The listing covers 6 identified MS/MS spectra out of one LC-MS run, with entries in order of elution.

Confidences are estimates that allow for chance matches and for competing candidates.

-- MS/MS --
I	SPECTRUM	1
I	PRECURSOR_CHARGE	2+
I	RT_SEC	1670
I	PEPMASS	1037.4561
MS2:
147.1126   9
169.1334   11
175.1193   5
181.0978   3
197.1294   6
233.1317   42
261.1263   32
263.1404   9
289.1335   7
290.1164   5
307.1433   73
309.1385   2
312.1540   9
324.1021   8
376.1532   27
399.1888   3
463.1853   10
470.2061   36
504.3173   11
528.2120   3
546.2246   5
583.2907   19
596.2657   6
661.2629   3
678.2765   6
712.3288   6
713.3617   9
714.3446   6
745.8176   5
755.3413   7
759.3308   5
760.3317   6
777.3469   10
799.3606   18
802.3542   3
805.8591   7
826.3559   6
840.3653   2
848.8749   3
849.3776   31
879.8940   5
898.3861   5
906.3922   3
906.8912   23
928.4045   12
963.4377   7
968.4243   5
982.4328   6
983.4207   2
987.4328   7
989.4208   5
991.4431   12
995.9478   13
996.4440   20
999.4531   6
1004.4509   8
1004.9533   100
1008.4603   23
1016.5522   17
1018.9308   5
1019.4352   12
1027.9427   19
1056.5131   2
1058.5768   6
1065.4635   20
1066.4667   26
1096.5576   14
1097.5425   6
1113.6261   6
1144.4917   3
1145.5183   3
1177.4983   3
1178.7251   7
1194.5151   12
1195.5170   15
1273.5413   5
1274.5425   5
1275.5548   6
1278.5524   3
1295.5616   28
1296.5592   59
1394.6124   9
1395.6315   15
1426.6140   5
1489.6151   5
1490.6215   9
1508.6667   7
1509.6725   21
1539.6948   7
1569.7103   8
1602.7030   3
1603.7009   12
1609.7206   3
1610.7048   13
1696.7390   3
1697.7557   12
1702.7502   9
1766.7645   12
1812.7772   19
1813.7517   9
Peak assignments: parent-CH4SO++ iso1 1004.9533; y2 307.1433; y10 iso1 1296.5592; a2 233.1317; y3 470.2061; b2 261.1263; y14++ iso1 849.3776; y10 1295.5616; b3 376.1532; y8 iso1 1066.4667; y15++ iso1 906.8912; y12 iso1 1509.6725; y8 1065.4635; parent-NH3++ 1027.9427; y4 583.2907; y6 799.3606; y9 iso1 1195.5170; b14 iso1 1603.7009; y9 1194.5151; y7 928.4045; y14 iso1 1697.7557; b4 463.1853; b7 777.3469; b3-CH4SO 312.1540; y1 147.1126; b13 iso1 1490.6215; y11 1394.6124; parent-CH4SO++ 1004.4509; y12 1508.6667; y2-H2O 289.1335; b6 678.2765; y5 712.3288; b11 iso2 1275.5548; b7-H2O iso1 760.3317; b2-CH4SO 197.1294; b9-H2O 989.4208; b5-H2O 546.2246; b11 iso1 1274.5425; b11 1273.5413; y2-NH3 290.1164; b13 1489.6151; b7-H2O 759.3308; y14++ 848.8749; y15++ 906.3922; b14 1602.7030; b10 1144.4917; y9-NH3 1177.4983; y13 1609.7206; y14 1696.7390; b4-CH4SO 399.1888; y14-NH3++ 840.3653
First choice: M[Oxidation]LDSTNVTEHESELYC[Carbamidomethyl]K selected as M+2, high, 99%
Calculated monoisotopic mass: 2070.8874 Da; Share of listed intensity explained: 67%

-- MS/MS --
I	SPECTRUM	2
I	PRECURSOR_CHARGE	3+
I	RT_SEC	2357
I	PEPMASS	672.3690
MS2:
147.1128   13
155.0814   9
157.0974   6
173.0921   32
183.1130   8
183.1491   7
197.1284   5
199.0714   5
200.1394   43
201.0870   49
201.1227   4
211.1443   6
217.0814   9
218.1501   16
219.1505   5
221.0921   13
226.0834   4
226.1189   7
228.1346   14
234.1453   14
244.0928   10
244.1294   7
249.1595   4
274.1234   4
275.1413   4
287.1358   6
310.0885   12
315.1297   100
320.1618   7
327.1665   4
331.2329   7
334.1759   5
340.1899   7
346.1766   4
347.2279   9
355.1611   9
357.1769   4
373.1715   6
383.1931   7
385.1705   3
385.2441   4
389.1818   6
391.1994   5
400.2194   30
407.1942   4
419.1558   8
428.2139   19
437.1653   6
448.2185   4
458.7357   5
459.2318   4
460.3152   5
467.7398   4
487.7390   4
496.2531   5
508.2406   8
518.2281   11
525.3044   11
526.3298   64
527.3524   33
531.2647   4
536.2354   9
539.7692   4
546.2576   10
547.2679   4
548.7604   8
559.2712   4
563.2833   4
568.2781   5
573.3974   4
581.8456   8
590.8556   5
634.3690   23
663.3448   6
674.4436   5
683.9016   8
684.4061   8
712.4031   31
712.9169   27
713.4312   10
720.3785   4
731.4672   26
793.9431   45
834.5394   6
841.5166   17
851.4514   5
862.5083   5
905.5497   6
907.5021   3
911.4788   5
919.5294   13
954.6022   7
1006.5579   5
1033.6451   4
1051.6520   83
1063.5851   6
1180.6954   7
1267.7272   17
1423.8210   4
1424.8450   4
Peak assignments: b3 315.1297; y10 1051.6520; y10++ 526.3298; b2 201.0870; y15++ 793.9431; y2-H2O 200.1394; y5 527.3524; a2 173.0921; a4 400.2194; y12++ 634.3690; b4 428.2139; y12 1267.7272; y8 841.5166; y2 218.1501; internal NI 228.1346; internal YG 221.0921; y1 147.1128; internal PLEGK 525.3044; internal EN 244.0928; internal SE 217.0814; y11-H2O++ 581.8456; y13++ iso1 684.4061; y13++ 683.9016; internal YGV 320.1618; y11 1180.6954; internal GVS 244.1294; internal PL-CO 183.1491; internal EPL 340.1899; y3 331.2329; y9 954.6022; internal GVS-H2O 226.1189; internal GVSE 373.1715; internal GV 157.0974; a3 287.1358; internal PL 211.1443; internal PV 197.1284; internal NIY 391.1994; internal SE-H2O 199.0714; internal IYG 334.1759; y11++ 590.8556; internal NIYG 448.2185; internal YGVS 407.1942; y2-NH3 201.1227; y10-H2O 1033.6451; internal EN-H2O 226.0834; y14 1423.8210; internal ENI 357.1769; y17++ 907.5021
First choice: AENIYGVSEPLEGKPVIAK selected as M+1, high, 99%
Calculated monoisotopic mass: 2013.0783 Da; Share of listed intensity explained: 68%

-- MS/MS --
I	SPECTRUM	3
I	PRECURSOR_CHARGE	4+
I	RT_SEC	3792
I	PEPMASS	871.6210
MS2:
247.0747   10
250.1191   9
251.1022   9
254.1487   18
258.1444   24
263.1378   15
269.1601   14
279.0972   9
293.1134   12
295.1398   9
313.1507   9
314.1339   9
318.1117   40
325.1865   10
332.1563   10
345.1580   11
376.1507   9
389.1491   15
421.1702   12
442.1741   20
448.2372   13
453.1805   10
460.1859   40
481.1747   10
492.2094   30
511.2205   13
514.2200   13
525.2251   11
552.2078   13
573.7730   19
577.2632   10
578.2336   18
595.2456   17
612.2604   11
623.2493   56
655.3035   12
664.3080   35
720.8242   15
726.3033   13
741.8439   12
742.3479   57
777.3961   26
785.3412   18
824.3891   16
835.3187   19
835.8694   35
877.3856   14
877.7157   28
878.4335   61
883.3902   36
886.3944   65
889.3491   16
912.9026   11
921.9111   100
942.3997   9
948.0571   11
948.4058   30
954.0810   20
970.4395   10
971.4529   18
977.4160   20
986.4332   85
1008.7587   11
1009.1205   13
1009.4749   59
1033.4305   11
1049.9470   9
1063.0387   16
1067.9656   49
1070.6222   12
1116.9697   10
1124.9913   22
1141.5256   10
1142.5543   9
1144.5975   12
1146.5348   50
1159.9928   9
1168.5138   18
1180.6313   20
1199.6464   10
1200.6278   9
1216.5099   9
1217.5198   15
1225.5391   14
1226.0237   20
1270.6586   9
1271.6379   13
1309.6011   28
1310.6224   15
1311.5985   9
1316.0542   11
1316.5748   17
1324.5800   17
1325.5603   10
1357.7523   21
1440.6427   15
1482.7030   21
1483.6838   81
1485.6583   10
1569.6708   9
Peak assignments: y15++ 921.9111; y16++ 986.4332; y14++ 886.3944; y7 878.4335; y8 1009.4749; b6 623.2493; y9 1146.5348; y17++ 1067.9656; b5 460.1859; internal AMD 318.1117; y22+++ 883.3902; y13++ 835.8694; y5 664.3080; y10 1309.6011; y6 777.3961; y18++ 1124.9913; b5-H2O 442.1741; y16-H2O++ 977.4160; y24+++ 954.0810; y9++ 573.7730; b8 835.3187; y19++ 1168.5138; y12++ 785.3412; y22++ 1324.5800; y11++ 720.8242; b12-H2O iso1 1217.5198; y11 1440.6427; internal AAMD 389.1491; y20++ 1225.5391; y14-H2O++ 877.3856; y3 448.2372; y10++ 655.3035; internal YE 293.1134; y22-NH3++ 1316.0542; internal PDPTNS 612.2604; y15-H2O++ 912.9026; b4 345.1580; b10 1033.4305; internal MD 247.0747; internal AMDY 481.1747; y12 1569.6708; internal DY-CO 251.1022; internal DY 279.0972; internal DPT 314.1339; b12-H2O 1216.5099; internal PTN 313.1507; y19-NH3++ 1159.9928; internal DYP 376.1507; internal PTN-H2O 295.1398
First choice: AAAMDYPDPTNSNYEATTEMYHMTLSEC[Carbamidomethyl]LR selected as M+1, fairly high, 95%
Calculated monoisotopic mass: 3481.4571 Da; Share of listed intensity explained: 59%

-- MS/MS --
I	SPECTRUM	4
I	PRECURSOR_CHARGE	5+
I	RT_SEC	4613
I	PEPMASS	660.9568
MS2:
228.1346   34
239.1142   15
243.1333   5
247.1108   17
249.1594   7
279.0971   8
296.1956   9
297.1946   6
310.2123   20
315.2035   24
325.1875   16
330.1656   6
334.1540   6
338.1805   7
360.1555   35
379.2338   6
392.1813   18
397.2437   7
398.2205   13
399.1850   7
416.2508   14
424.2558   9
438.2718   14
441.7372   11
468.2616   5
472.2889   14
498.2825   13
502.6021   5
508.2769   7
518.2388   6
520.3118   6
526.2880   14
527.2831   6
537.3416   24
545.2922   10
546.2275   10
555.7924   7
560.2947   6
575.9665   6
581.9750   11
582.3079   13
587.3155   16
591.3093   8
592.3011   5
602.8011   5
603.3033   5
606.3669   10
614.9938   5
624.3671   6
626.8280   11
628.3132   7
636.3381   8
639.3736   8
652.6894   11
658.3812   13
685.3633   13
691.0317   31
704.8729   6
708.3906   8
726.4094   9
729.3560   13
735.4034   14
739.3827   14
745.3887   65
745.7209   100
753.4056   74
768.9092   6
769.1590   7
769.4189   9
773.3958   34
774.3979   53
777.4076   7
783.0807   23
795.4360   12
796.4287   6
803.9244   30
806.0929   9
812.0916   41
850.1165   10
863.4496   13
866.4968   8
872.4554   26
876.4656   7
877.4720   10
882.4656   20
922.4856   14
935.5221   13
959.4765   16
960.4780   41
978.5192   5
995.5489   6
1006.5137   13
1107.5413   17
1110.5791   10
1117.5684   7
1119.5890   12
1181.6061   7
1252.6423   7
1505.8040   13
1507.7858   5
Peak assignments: y21+++ iso1 745.7209; b7 753.4056; y21+++ 745.3887; y23+++ 812.0916; b2 228.1346; y20+++ 691.0317; y16++ 803.9244; y17++ 872.4554; y3 315.2035; b5 537.3416; y22+++ 783.0807; y8 882.4656; internal PLV 310.2123; internal LYD 392.1813; b3 325.1875; internal HT 239.1142; b4 438.2718; b7-H2O 735.4034; y4 416.2508; internal PLVSE 526.2880; y6 658.3812; y7++ 398.2205; y9++ 498.2825; y17-H2O++ 863.4496; b9-H2O 935.5221; y15 1505.8040; y11-H2O++ 582.3079; y7 795.4360; y19+++ 652.6894; y8++ 441.7372; y17+++ 581.9750; y12++ 626.8280; y10 1110.5791; b6-H2O 606.3669; y5 545.2922; internal NPLV 424.2558; y11++ 591.3093; internal PLVSEL 639.3736; b8 866.4968; internal YD 279.0971; internal ETPA 399.1850; y21++ 1117.5684; y11 1181.6061; internal PLVS 397.2437; y10++ 555.7924; internal VHT 338.1805; y12 1252.6423; b6 624.3671; b5-NH3 520.3118; a3 297.1946; y9 995.5489; y5-H2O 527.2831; internal SEL 330.1656; y14++ 704.8729; y15+++ 502.6021; y19++ 978.5192; y18+++ 614.9938; internal EL 243.1333
First choice: INPLVSELSLYDLVHTPGVAADLSHIETPAK selected as M+1, high, 99%
Calculated monoisotopic mass: 3298.7449 Da; Share of listed intensity explained: 65%

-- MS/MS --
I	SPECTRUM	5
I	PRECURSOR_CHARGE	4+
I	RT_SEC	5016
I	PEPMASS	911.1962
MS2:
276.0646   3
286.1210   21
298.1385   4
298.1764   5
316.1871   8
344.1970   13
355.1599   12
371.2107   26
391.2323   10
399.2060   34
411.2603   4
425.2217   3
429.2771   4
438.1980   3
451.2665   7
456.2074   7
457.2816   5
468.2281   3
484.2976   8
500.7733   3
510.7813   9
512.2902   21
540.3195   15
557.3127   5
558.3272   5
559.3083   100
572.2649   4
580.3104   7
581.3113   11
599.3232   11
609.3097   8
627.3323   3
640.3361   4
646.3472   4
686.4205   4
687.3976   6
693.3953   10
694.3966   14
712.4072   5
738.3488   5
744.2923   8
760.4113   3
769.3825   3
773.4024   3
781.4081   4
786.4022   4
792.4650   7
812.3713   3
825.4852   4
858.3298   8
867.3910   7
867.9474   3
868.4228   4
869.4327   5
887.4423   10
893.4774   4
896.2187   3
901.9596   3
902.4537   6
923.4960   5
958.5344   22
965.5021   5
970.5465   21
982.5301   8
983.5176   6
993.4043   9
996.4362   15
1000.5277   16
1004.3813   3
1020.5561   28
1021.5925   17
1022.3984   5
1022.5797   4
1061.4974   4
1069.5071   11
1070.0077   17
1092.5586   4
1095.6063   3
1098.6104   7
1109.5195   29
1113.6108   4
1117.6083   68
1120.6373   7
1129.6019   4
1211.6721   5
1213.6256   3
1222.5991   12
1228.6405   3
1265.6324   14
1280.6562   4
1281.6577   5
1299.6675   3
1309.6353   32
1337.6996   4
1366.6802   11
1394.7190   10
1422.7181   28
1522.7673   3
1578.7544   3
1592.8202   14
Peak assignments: y9++ 559.3083; y9 1117.6083; y8 1020.5561; y18++ iso1 1070.0077; b9 1000.5277; y5 iso1 694.3966; internal PQE 355.1599; y18++ 1069.5071; y4 iso1 581.3113; y12 1394.7190; b8 887.4423; y5 693.3953; y8++ 510.7813; b3 316.1871; b9-H2O 982.5301; y6 792.4650; y4 580.3104; internal PQET 456.2074; y3 451.2665; b9-NH3 983.5176; y7 923.4960; b3-H2O 298.1764; y10 iso1 1281.6577; b8-H2O 869.4327; b4 429.2771; y10 1280.6562; b4-H2O 411.2603; y11 1337.6996; b10 1113.6108; y13 1522.7673; b6-H2O 627.3323; b11 1228.6405; internal PPMV 425.2217; b10-H2O 1095.6063; b7 773.4024
First choice: TITLSEQNLIDC[Carbamidomethyl]LPQETC[Carbamidomethyl]QGGYPPMVLEYLR selected as M+3, high, 98%
Calculated monoisotopic mass: 3637.7466 Da; Share of listed intensity explained: 42%

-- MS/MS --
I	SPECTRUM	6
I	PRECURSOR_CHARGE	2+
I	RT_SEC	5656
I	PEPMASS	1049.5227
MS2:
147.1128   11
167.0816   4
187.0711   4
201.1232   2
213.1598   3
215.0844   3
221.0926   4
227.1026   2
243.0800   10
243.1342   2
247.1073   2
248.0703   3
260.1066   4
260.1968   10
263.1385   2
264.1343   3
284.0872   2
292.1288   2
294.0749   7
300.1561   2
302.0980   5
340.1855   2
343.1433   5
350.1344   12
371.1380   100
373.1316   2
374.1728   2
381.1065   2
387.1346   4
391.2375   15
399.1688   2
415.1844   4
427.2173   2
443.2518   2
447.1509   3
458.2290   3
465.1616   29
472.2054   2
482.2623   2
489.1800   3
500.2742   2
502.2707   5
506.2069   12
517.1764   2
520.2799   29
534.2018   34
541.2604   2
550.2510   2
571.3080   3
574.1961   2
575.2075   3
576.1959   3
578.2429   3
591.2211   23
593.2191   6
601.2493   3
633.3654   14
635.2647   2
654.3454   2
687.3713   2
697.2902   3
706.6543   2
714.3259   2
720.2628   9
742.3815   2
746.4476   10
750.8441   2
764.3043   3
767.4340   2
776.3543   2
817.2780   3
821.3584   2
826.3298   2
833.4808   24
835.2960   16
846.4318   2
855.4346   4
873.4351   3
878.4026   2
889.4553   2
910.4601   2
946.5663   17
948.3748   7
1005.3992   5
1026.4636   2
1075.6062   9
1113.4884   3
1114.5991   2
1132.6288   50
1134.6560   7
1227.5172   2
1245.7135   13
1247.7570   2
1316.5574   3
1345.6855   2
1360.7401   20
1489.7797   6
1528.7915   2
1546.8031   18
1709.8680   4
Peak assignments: b3-NH3 371.1380; y10 1132.6288; b4-NH3 534.2018; y4 520.2799; internal YGED 465.1616; y7 833.4808; b5-NH3 591.2211; y12 1360.7401; y14 1546.8031; y8 946.5663; b7-NH3 835.2960; y3 391.2375; y5 633.3654; y11 1245.7135; internal YGE 350.1344; y1 147.1128; y2 260.1968; b2-NH3 243.0800; y6 746.4476; b6-NH3 720.2628; y9 1075.6062; b8-NH3 948.3748; y13 1489.7797; y4-H2O 502.2707; internal GED 302.0980; b9-NH3 1005.3992; y15 1709.8680; internal GEDL 415.1844; b2 260.1066; internal GE 187.0711; internal YG 221.0926; y15++ 855.4346; internal QY-CO 264.1343; internal IEM 374.1728; y16-H2O++ 910.4601; internal ELSL 443.2518; internal LS 201.1232; y14-H2O 1528.7915; internal QY 292.1288; internal EL 243.1342; y15-H2O++ 846.4318; internal GED-H2O 284.0872; internal LGE 300.1561
First choice: QMQYGEDLGELSLIEMLK selected as M+1, fairly high, 95%
Calculated monoisotopic mass: 2096.0170 Da; Share of listed intensity explained: 77%

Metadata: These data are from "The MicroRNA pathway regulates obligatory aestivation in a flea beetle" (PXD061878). Derived from Psylliodes chrysocephalus. The digesting enzyme was trypsin. Instrument: Q Exactive, HCD.